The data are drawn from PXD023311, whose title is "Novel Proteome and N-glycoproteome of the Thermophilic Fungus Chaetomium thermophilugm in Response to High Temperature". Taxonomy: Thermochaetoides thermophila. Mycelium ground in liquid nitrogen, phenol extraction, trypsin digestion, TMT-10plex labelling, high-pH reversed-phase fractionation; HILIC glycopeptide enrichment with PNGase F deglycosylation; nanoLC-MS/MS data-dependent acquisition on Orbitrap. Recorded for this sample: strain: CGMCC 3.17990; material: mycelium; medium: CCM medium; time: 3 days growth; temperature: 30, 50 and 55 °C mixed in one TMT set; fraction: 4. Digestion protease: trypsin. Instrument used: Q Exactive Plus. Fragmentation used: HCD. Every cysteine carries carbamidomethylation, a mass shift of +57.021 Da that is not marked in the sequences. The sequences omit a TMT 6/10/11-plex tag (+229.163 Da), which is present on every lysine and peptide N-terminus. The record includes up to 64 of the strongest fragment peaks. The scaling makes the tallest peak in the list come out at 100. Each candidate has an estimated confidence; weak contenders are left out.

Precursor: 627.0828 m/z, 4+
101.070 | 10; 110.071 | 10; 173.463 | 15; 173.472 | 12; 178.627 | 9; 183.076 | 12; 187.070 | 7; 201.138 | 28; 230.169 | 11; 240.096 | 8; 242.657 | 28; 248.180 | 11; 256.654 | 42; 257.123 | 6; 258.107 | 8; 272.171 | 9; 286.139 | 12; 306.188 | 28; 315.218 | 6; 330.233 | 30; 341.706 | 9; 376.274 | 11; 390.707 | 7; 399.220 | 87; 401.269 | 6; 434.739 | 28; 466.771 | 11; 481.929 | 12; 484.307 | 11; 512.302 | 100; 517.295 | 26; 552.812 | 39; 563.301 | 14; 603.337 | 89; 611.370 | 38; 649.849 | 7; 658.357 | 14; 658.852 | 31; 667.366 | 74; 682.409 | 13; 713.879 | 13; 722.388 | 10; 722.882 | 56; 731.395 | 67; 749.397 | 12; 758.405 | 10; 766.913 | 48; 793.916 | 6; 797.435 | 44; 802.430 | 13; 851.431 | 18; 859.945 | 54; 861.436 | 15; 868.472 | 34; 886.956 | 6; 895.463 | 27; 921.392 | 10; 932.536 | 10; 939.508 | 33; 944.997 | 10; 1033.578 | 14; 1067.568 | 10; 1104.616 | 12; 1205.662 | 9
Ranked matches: {"GMAQVADAAQQTATSSEKPR": "very high, 99%"}
PTMs: only the fixed ones; Formula: C98[13C]8H179N29[15N]2O36S; Calculated monoisotopic mass: 2504.3059 Da; Precursor error: -1.5 ppm; Intensity explained: 49%; Backbone bonds with an ion: 13 of 19; Organism: Chaetomium thermophilum
Peak annotations: immonium Q 101.070; int(AD) 187.070; tag ion 230.169; int(QQ) 257.123; int(ADA) 258.107; y2 272.171; int(VAD) 286.139; y3²⁺ 315.218; y6²⁺ 466.771; y7²⁺ 517.295; y8²⁺ 552.812; y9²⁺ 603.337; y10-H2O²⁺ 658.357; y10-NH3²⁺ 658.852; y10²⁺ 667.366; y11-H2O²⁺ 722.388; y11-NH3²⁺ 722.882; y11²⁺ 731.395; y12-NH3²⁺ 758.405; y12²⁺ 766.913; y13-NH3²⁺ 793.916; y13²⁺ 802.430; y14-NH3²⁺ 851.431; y14²⁺ 859.945; y15-NH3²⁺ 886.956; y15²⁺ 895.463; y6 932.536; y16²⁺ 944.997; y7 1033.578; y8 1104.616; y9 1205.662